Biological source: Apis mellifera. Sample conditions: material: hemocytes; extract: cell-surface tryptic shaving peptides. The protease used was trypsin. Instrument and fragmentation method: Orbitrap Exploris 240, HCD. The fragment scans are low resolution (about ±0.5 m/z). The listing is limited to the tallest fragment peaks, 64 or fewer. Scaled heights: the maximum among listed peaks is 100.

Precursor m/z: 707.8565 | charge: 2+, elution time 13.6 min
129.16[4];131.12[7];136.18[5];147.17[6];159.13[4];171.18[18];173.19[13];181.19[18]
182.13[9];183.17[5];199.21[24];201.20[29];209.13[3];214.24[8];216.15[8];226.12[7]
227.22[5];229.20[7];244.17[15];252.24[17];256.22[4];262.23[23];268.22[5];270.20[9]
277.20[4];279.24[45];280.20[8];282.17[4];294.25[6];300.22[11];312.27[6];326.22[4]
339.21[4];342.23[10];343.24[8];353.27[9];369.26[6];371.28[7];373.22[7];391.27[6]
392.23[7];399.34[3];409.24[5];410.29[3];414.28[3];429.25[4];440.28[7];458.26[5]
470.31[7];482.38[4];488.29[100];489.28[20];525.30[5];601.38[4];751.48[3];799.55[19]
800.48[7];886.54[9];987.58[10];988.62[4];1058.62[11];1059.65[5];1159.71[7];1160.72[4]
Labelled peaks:
  147.17 y1 +K
  262.23 y2 +D
  391.27 y3 +E
  488.29 y4 +P
  601.38 y5 +I
  799.55 y7 +PT
  886.54 y8 +S
  987.58 y9 +T
  1058.62 y10 +A
  1159.71 y11 +T
  159.13 b2 +SA
  256.22 b3 +P
  129.16 y1-H2O
  244.17 y2-H2O
  373.22 y3-H2O
  470.31 y4-H2O
  339.21 b4-H2O
  131.12 a2
  489.28 y4 isotope
  800.48 y7 isotope
  988.62 y9 isotope
  1059.65 y10 isotope
  1160.72 y11 isotope
ID: SAPTATSPTIPEDK
Confidence in the match: 99%
Runners-up: none
Modified residues: none; Molecular formula: C60H99N15O24; Precursor error: -0.2 ppm; Explained intensity: 44%; Backbone bonds with an ion: 11 of 13; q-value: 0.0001; Protein match: Tumor protein D53 homolog isoform X1 (726199, A0A7M7INA3); Protein's organism: Apis mellifera